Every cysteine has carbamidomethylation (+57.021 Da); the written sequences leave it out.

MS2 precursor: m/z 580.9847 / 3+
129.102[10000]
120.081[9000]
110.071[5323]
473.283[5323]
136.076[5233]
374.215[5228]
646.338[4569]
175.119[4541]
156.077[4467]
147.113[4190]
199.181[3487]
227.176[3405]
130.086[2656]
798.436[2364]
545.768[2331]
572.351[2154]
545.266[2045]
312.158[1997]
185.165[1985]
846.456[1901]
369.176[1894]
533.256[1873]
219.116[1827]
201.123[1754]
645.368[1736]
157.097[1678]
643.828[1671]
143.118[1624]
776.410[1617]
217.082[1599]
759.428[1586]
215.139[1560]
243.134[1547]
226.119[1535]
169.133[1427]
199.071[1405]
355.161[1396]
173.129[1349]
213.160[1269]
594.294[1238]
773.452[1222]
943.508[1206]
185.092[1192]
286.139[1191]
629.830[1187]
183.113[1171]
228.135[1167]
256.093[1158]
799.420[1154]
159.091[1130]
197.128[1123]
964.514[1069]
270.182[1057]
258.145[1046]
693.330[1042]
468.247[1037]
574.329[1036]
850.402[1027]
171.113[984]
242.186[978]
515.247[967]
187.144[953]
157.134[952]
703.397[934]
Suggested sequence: LKLDVNDPSILEQEK [0.99]
PTMs: none | Molecular formula: C76H129N19O27 | Theoretical neutral mass: 1739.9305 Da | Explained intensity: 26% | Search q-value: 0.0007 | Residues whose order the peaks leave open: L1-K2, L3-D7, E12-E14
Assignments: 147.113 (y1), 533.256 (y4), 646.338 (y5), 759.428 (y6), 846.456 (y7), 943.508 (y8), 242.186 (b2), 798.436 (b7), 129.102 (y1-H2O), 130.086 (y1-NH3), 258.145 (y2-H2O), 515.247 (y4-H2O), 169.133 (b3-H2O^2+), 964.514 (b9-H2O)

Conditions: Digested with trypsin. Fragmentation: HCD; instrument: Orbitrap Exploris 480.